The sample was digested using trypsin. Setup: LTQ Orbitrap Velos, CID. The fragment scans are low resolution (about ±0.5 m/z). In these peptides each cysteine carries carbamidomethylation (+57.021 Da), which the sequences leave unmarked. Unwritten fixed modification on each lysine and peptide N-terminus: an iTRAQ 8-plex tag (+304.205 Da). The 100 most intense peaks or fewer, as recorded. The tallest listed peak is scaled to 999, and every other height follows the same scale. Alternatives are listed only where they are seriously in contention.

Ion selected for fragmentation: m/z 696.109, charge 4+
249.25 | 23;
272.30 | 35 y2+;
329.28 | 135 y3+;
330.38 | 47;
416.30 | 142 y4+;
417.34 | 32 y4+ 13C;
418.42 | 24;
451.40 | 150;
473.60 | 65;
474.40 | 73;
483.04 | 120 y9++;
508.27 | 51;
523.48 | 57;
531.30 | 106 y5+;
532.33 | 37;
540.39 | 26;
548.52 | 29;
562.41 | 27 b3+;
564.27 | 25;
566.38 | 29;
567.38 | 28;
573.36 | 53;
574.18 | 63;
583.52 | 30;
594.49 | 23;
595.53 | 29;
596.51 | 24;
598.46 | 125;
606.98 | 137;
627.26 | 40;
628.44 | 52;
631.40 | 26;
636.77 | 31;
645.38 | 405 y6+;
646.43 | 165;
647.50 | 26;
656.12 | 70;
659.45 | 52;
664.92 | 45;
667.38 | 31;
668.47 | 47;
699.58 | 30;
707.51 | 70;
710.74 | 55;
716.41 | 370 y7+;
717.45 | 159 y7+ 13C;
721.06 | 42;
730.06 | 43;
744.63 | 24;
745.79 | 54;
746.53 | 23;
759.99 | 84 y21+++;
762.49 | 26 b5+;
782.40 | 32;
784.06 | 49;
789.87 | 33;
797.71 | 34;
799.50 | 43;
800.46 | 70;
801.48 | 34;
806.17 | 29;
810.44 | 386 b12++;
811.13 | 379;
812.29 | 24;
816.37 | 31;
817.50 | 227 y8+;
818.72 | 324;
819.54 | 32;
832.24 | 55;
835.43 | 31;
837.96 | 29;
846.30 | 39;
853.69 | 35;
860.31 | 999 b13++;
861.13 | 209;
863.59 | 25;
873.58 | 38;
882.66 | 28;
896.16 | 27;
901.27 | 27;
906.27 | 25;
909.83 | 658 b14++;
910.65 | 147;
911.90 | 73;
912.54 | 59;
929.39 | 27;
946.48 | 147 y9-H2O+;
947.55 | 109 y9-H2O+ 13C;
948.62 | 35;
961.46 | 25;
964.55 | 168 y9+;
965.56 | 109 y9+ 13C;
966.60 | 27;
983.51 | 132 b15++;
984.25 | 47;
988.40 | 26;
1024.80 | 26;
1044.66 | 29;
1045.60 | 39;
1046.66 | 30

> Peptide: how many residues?
Residues: 23.

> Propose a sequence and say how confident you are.
SLGISPFHEFAEVVFTANDSGPR - confident, 99%

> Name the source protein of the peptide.
Transthyretin (TTR, O46375, Bos taurus), residues 101 to 123.

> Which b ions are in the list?
b3, b5, b12, b13, b14 and b15.